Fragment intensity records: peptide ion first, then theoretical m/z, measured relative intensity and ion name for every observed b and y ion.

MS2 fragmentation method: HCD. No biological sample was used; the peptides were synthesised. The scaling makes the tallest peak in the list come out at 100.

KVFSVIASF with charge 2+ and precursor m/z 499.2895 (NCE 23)
166.086  81 (y1)
228.171  3 (b2)
253.118  100 (y2)
324.155  23 (y3)
337.715  4 (b6++)
373.234  18 (b7++)
375.239  7 (b3)
416.750  14 (b8++)
437.239  14 (y4)
462.271  2 (b4)
536.308  1 (y5)
561.340  31 (b5)
623.340  3 (y6)
674.424  53 (b6)
745.461  88 (b7)
770.408  2 (y7)
832.493  61 (b8)

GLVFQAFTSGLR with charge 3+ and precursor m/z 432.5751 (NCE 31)
171.113  19 (b2)
175.119  31 (y1)
270.181  8 (b3)
288.203  5 (y2)
432.257  100 (y4)
533.304  38 (y5)
680.373  21 (y6)
751.410  31 (y7)
879.468  7 (y8)

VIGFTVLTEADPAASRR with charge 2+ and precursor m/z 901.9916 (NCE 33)
175.119  21 (y1)
213.160  7 (b2)
270.181  8 (b3)
417.250  1 (b4)
422.225  2 (y8++)
518.297  10 (b5)
537.270  2 (y10++)
617.366  7 (b6)
657.379  100 (y6)
772.406  3 (y7)
843.443  2 (y8)
1073.533  2 (y10)
1146.604  3 (b11)

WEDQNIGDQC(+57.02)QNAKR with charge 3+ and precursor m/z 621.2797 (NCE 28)
175.119  14 (y1)
303.214  4 (y2)
316.129  15 (b2)
374.251  3 (y3)
452.725  6 (y7++)
538.749  42 (y9++)
595.291  26 (y10++)
652.312  33 (y11++)
716.341  24 (y12++)
773.855  100 (y13++)
776.383  7 (y6)
838.376  55 (y14++)
904.442  12 (y7)
1076.490  30 (y9)

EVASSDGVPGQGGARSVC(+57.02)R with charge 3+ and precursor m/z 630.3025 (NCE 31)
175.119  2 (y1)
229.118  11 (b2)
300.155  3 (b3)
387.187  1 (b4)
431.719  1 (y8++)
434.218  1 (y3)
495.749  1 (y9++)
521.250  1 (y4)
524.259  2 (y10++)
572.786  100 (y11++)
589.246  1 (b6)
622.320  6 (y12++)
646.268  1 (b7)
650.831  51 (y13++)
708.344  28 (y14++)
745.336  1 (b8)
751.860  36 (y15++)
777.879  2 (b17++)
795.376  42 (y16++)
830.895  61 (y17++)
862.431  1 (y8)
880.429  1 (y18++)
1144.564  1 (y11)